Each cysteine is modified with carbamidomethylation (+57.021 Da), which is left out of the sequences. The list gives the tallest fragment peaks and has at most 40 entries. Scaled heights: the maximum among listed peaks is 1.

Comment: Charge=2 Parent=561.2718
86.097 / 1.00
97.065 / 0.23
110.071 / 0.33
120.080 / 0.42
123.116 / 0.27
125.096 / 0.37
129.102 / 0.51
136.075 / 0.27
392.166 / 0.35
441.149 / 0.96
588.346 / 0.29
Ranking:
#1 KKENETGCR: weak
Observed mass: 1120.529 Da
Matched peaks: 392.17 -> y(3)

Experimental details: Proteolytic enzyme: trypsin.